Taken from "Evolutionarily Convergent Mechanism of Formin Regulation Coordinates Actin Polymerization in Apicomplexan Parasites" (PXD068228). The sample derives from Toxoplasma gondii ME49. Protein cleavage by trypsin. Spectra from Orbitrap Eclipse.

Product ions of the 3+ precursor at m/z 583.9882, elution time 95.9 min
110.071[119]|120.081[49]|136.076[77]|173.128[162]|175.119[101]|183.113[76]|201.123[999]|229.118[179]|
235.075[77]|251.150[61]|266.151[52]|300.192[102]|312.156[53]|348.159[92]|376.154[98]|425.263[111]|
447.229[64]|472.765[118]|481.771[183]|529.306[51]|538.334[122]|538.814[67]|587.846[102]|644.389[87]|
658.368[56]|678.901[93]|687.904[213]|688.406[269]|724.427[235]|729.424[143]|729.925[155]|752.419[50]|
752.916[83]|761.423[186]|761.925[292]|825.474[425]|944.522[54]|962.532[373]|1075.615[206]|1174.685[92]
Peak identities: 175.119 (y1+), 425.263 (y3+), 724.427 (y5+), 825.474 (y6+), 962.532 (y7+), 481.771 (y7++), 1075.615 (y8+), 1174.685 (y9+), 587.846 (y9++), 644.389 (y10++), 687.904 (y11++), 761.423 (y12++), 229.118 (b2+), 376.154 (b3+), 944.522 (y7-H2O+), 472.765 (y7-H2O++), 529.306 (y8-H2O++), 678.901 (y11-H2O++), 729.424 (y12-CH4SO++), 752.419 (y12-H2O++), 752.916 (y12-NH3++), 312.156 (b3-CH4SO+), 201.123 (a2+), 348.159 (a3+), 235.075 (internal-M[Oxidation]S), 251.150 (internal-IH), 300.192 (internal-SLV), 447.229 (internal-M[Oxidation]SLV), 110.071 (immonium H), 688.406 (y11++ M+1), 729.925 (y12-CH4SO++ M+1), 761.925 (y12++ M+1)
Shortlist:
1. DLM[Oxidation]SLVIHTWIHIR	99%
Modifications: oxidation on M3 | Elemental formula: C80H128N22O20S | Calculated mass: 1748.9396 Da | Explained intensity: 89% | Protein match: Rhoptry neck protein RON5 (RON5, S8ERS3) | Location: 921-934 | Residues whose order the peaks leave open: D1-L2, W10-I11, H12-I13